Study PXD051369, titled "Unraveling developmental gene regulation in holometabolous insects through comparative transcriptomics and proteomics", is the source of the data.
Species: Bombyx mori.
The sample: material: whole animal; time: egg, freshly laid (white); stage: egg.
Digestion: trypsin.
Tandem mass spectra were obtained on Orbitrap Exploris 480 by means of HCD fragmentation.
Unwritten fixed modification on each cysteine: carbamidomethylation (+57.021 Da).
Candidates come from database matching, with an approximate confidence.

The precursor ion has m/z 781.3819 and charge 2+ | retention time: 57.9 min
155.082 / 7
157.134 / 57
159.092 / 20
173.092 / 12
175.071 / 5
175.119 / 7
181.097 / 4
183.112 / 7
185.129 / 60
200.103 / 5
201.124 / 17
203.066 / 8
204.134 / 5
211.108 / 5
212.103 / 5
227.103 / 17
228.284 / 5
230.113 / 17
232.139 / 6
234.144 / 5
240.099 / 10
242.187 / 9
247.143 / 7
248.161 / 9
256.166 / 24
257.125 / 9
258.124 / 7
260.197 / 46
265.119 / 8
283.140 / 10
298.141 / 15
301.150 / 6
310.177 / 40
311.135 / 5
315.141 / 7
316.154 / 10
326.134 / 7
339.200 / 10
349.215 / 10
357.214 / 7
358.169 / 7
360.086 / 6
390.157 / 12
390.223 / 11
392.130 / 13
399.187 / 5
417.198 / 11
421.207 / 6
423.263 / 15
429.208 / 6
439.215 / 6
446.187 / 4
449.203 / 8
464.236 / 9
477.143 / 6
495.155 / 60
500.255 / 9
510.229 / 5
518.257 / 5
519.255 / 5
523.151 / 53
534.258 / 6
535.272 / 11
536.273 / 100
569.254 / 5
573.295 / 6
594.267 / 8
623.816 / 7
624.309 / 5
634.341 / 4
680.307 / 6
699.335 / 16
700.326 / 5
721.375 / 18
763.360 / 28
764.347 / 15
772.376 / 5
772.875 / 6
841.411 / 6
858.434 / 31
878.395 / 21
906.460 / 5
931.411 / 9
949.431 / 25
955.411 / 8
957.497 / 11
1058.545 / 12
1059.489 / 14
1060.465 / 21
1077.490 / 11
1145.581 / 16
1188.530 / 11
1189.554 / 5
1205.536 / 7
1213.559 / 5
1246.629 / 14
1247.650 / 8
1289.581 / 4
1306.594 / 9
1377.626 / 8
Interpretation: DSLTSTVHSAVDTTK (probable)
Mods: none | Theoretical neutral mass: 1560.7631 Da | Explained intensity: 19%
Fragment matches: y(2) = 248.161; y(3) = 349.215; y(4) = 464.236; y(6) = 634.341; y(7) = 721.375; y(8) = 858.434; y(9) = 957.497; y(10) = 1058.545; y(11) = 1145.581; y(11) 2+ = 573.295; y(12) = 1246.629; y(12) 2+ = 623.816; b(2) = 203.066; b(3) = 316.154; b(4) = 417.198; b(8) = 841.411; b(8) 2+ = 421.207; b(12) = 1213.559; b(3)-H2O = 298.141; b(4)-H2O = 399.187; b(14)-H2O 2+ = 699.335; a(2) = 175.071; prec-H2O 2+ = 772.376; prec-NH3 2+ = 772.875